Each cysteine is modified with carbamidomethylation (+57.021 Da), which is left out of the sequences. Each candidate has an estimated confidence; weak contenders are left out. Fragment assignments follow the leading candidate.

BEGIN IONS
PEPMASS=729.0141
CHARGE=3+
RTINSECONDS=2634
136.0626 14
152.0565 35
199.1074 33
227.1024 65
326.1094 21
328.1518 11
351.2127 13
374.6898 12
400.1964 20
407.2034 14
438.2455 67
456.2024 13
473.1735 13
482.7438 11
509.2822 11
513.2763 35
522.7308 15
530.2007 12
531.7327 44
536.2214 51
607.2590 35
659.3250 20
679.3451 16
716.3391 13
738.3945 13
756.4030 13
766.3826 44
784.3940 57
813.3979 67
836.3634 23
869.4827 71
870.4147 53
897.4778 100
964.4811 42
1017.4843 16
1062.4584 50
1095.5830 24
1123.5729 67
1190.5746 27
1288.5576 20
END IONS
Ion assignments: 199.1074 internal PE-CO, 227.1024 internal PE, 328.1518 internal PET, 351.2127 internal PPR, 400.1964 b3, 438.2455 y4-H3PO4, 482.7438 y9-H3PO4^2+, 509.2822 y5-H3PO4, 513.2763 b4, 522.7308 y9-H2O^2+, 531.7327 y9^2+, 536.2214 y4, 607.2590 y5, 679.3451 b6-H2O, 738.3945 y7-H3PO4, 756.4030 a7, 766.3826 b7-H2O, 784.3940 b7, 836.3634 y7, 869.4827 a8, 897.4778 b8, 964.4811 y9-H3PO4, 1062.4584 y9, 1095.5830 a10, 1123.5729 b10, 1190.5746 y11-H3PO4, 1288.5576 y11
Proposed peptide: RQDLPSSLPEPETQAPPRS(+79.97)
Conf.: 0.90
Alternative assignments: -
Modifications: phosphorylation on S19 | Chemical formula: C89H146N27O35P | Calculated mass: 2184.0212 Da | Precursor mass error: -0.3 ppm | Intensity explained: 76% | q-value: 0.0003 | Protein match: Protein phosphatase 1F (PPM1F, P49593) | Location: 436-454 | Species: Homo sapiens | Observed mass: 2184.020 Da | Order taken from the database: R1-D3, P5-S7, P9-E10, P11-E12, T13-Q14, P16-S19

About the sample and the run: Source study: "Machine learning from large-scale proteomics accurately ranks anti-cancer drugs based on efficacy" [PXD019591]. Organism of origin: Homo sapiens. Sample details: material: cancer cell line. The sample was digested using trypsin. The instrument used was Q Exactive Plus.